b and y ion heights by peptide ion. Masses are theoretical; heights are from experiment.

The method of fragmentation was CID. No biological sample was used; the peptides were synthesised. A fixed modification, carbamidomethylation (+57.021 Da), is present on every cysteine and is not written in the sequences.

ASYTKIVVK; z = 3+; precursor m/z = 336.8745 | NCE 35
147.113;0.02 [y1],
159.076;0.10 [b2],
229.670;0.03 [y4++],
246.181;0.02 [y2],
276.145;0.01 [b5++],
322.140;0.01 [b3],
344.242;0.05 [y6++],
345.250;0.04 [y3],
423.187;0.01 [b4],
425.773;1.00 [y7++],
458.334;0.02 [y4],
469.289;0.36 [y8++],
551.282;0.01 [b5]

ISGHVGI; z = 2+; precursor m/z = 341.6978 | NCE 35
132.102;0.03 [y1],
189.123;0.04 [y2],
201.123;0.26 [b2],
276.150;0.02 [b6++],
285.156;0.02 [y6++],
288.192;0.05 [y3],
395.204;0.05 [b4],
482.272;0.60 [y5],
494.272;0.06 [b5],
551.294;0.09 [b6],
569.304;1.00 [y6]

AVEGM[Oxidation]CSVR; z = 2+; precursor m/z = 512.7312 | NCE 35
171.113;0.23 [b2],
175.119;0.12 [y1],
274.187;0.15 [y2],
300.155;0.11 [b3],
334.646;0.04 [y5++],
357.177;0.02 [b4],
361.219;0.18 [y3],
363.157;0.01 [y6++],
427.678;1.00 [y7++],
477.213;0.12 [y8++],
504.212;0.34 [b5],
521.250;0.25 [y4],
664.243;0.04 [b6],
668.285;0.10 [y5],
725.307;0.79 [y6],
751.275;0.05 [b7],
850.343;0.07 [b8],
854.349;0.92 [y7]

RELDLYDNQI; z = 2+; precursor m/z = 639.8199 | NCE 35
260.160;0.03 [y2],
286.151;0.02 [b2],
374.203;0.04 [y3],
399.235;0.04 [b3],
453.222;0.02 [b7++],
489.230;0.09 [y4],
510.243;0.09 [b8++],
514.262;0.05 [b4],
574.273;1.00 [b9++],
627.346;0.24 [b5],
652.294;0.08 [y5],
765.378;0.02 [y6],
790.409;0.33 [b6],
880.405;0.02 [y7],
905.436;0.12 [b7],
993.489;0.03 [y8],
1019.479;0.08 [b8],
1147.538;0.04 [b9]

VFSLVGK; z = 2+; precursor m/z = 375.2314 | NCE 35
147.113;0.02 [y1],
204.134;0.02 [y2],
247.144;0.35 [b2],
303.203;0.03 [y3],
325.697;0.01 [y6++],
334.176;0.02 [b3],
416.287;0.03 [y4],
503.319;1.00 [y5],
546.329;0.01 [b5],
650.387;0.16 [y6]

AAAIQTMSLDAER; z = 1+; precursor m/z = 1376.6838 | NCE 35
455.261;0.13 [b5],
490.226;0.36 [y4],
556.309;0.16 [b6],
603.310;0.07 [y5],
687.349;0.03 [b7],
690.342;0.38 [y6],
774.381;0.11 [b8],
821.382;0.54 [y7],
887.466;0.23 [b9],
922.430;0.80 [y8],
1002.492;0.40 [b10],
1050.488;0.47 [y9],
1073.530;0.05 [b11],
1163.573;0.33 [y10],
1202.572;0.16 [b12],
1234.610;1.00 [y11],
1305.647;0.13 [y12]

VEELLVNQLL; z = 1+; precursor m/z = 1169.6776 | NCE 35
471.245;0.01 [b4],
487.287;0.01 [y4],
584.329;0.08 [b5],
586.356;0.02 [y5],
683.397;0.18 [b6],
699.440;0.03 [y6],
797.440;0.07 [b7],
812.524;0.06 [y7],
925.499;0.42 [b8],
941.567;0.03 [y8],
1038.583;1.00 [b9],
1070.609;0.05 [y9]

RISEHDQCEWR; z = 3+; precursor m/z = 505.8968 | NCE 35
175.119;0.05 [y1],
270.192;0.03 [b2],
312.167;0.43 [b5++],
357.224;0.05 [b3],
361.198;0.99 [y2],
369.680;0.89 [b6++],
389.669;0.02 [y5++],
433.709;0.51 [b7++],
447.182;0.07 [y6++],
486.267;0.61 [b4],
490.241;0.20 [y3],
513.725;0.21 [b8++],
515.712;0.14 [y7++],
578.246;1.00 [b9++],
580.233;0.01 [y8++],
623.326;0.34 [b5],
650.271;0.51 [y4],
671.286;0.04 [b10++],
680.291;0.09 [y10++],
738.353;0.19 [b6],
778.330;0.34 [y5],
866.411;0.05 [b7],
893.357;0.31 [y6]

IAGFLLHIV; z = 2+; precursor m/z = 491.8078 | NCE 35
185.128;0.21 [b2],
231.170;0.03 [y2],
242.150;0.04 [b3],
368.229;0.18 [y3],
376.726;0.12 [b7++],
389.218;0.17 [b4],
399.747;0.03 [y7++],
433.268;0.32 [b8++],
435.266;0.03 [y8++],
481.313;0.24 [y4],
502.302;0.09 [b5],
594.397;0.30 [y5],
615.386;0.12 [b6],
741.466;0.07 [y6],
752.445;0.11 [b7],
798.487;1.00 [y7],
865.529;0.08 [b8],
869.524;0.17 [y8]

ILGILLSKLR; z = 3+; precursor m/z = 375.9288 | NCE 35
227.175;0.09 [b2],
450.305;1.00 [y8++],
506.848;0.14 [y9++]

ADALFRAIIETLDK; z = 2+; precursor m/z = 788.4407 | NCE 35
262.140;0.04 [y2],
375.224;0.02 [y3],
476.271;0.09 [y4],
601.332;0.01 [b11++],
605.314;0.05 [y5],
659.890;0.02 [y11++],
674.362;0.03 [b6],
695.409;1.00 [y12++],
715.388;0.21 [b13++],
718.398;0.06 [y6],
745.399;0.03 [b7],
752.922;0.02 [y13++],
831.482;0.02 [y7],
858.483;0.09 [b8],
902.519;0.03 [y8],
971.567;0.12 [b9],
1100.610;0.14 [b10],
1201.658;0.05 [b11],
1205.689;0.01 [y10],
1314.742;0.08 [b12],
1429.769;0.12 [b13]

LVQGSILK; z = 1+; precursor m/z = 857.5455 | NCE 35
260.197;0.07 [y2],
341.218;0.44 [b3],
373.281;0.25 [y3],
398.240;0.18 [b4],
460.313;0.23 [y4],
485.272;0.33 [b5],
517.334;0.81 [y5],
598.356;0.82 [b6],
645.393;1.00 [y6],
711.440;0.47 [b7],
744.461;0.16 [y7]

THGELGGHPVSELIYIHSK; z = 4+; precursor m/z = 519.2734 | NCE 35
186.106;0.01 [y3++],
213.093;0.02 [b4++],
216.455;0.02 [y5+++],
234.145;0.05 [y2],
239.114;0.10 [b2],
242.648;0.05 [y4++],
269.635;0.01 [b5++],
291.845;0.02 [y7+++],
296.135;0.01 [b3],
298.145;0.01 [b6++],
324.179;0.21 [y5++],
326.656;0.02 [b7++],
329.167;0.01 [b10+++],
334.859;0.03 [y8+++],
358.177;0.02 [b11+++],
363.869;0.02 [y9+++],
371.204;0.12 [y3],
380.721;0.20 [y6++],
395.186;0.13 [b8++],
396.892;0.03 [y10+++],
401.191;0.02 [b12+++],
425.178;0.05 [b4],
429.243;0.07 [y11+++],
437.263;0.09 [y7++],
438.886;0.05 [b13+++],
443.712;0.03 [b9++],
474.930;0.07 [y12+++],
476.581;0.08 [b14+++],
484.288;0.31 [y4],
493.246;0.12 [b10++],
493.937;0.20 [y13+++],
501.785;0.25 [y8++],
512.944;0.14 [y14+++],
536.762;0.06 [b11++],
538.262;0.03 [b5],
545.301;0.04 [y9++],
550.638;0.08 [y15+++],
568.630;0.05 [b16+++],
593.653;0.05 [y16+++],
595.283;0.03 [b6],
601.283;0.34 [b12++],
612.660;0.35 [y17+++],
614.316;0.12 [b17+++],
643.361;0.41 [y11++],
647.351;0.85 [y5],
652.305;0.07 [b7],
657.826;0.87 [b13++],
658.346;1.00 [y18+++],
711.891;0.02 [y12++],
714.367;0.44 [b14++],
740.401;0.03 [y13++],
760.435;0.11 [y6],
768.912;0.07 [y14++],
789.364;0.04 [b8],
795.899;0.10 [b15++],
825.454;0.03 [y15++],
852.441;0.05 [b16++],
873.519;0.02 [y7],
889.975;0.02 [y16++],
1002.562;0.02 [y8],
1089.594;0.02 [y9]

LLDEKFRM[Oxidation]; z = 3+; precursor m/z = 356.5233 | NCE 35
166.053;0.01 [y1],
227.175;0.12 [b2],
299.163;0.02 [y4++],
322.154;0.08 [y2],
342.202;0.15 [b3],
363.684;0.13 [y5++],
421.197;1.00 [y6++],
451.758;0.01 [b7++],
469.223;0.06 [y3],
477.739;0.59 [y7++]